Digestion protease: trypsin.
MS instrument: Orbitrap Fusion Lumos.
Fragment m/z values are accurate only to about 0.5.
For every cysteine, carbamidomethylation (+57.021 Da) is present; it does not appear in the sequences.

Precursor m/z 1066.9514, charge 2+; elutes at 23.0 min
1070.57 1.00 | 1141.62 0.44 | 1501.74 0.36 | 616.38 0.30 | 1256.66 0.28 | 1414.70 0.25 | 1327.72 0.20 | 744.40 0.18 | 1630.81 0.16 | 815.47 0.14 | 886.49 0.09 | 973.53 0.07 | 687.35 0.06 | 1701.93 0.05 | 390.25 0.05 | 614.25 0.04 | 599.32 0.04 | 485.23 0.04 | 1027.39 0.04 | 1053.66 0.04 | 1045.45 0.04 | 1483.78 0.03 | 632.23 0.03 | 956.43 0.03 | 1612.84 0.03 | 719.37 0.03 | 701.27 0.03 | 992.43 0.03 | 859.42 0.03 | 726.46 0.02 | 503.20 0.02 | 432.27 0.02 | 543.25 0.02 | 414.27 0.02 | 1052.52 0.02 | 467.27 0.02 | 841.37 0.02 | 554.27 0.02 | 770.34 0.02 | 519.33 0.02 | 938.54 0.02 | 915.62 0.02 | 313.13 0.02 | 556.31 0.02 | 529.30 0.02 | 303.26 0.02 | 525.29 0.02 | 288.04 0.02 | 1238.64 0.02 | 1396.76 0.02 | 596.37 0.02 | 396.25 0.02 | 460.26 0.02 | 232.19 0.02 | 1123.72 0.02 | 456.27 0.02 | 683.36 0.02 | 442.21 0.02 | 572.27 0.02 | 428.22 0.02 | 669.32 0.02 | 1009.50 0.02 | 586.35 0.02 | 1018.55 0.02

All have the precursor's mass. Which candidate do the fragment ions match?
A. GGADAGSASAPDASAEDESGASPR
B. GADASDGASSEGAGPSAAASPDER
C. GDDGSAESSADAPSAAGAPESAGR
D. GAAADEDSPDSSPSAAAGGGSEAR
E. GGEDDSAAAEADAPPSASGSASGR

The peptide is GDDGSAESSADAPSAAGAPESAGR (C).

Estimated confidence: 99%
Fragment assignments:
* 232.19 = y2
* 303.26 = y3
* 390.25 = y4
* 519.33 = y5
* 616.38 = y6
* 687.35 = y7
* 744.40 = y8
* 815.47 = y9
* 886.49 = y10
* 973.53 = y11
* 1070.57 = y12
* 1141.62 = y13
* 1256.66 = y14
* 1327.72 = y15
* 1414.70 = y16
* 1501.74 = y17
* 1630.81 = y18
* 1701.93 = y19
* 432.27 = b5
* 503.20 = b6
* 632.23 = b7
* 719.37 = b8
* 992.43 = b11
* 599.32 = y6-NH3
* 726.46 = y8-H2O
* 956.43 = y11-NH3
* 1052.52 = y12-H2O
* 1053.66 = y12-NH3
* 1238.64 = y14-H2O
* 1483.78 = y17-H2O
* 1612.84 = y18-H2O
* 414.27 = b5-H2O
* 485.23 = b6-H2O
* 614.25 = b7-H2O
* 701.27 = b8-H2O
* 859.42 = b10-H2O
* 1045.45 = b12-H2O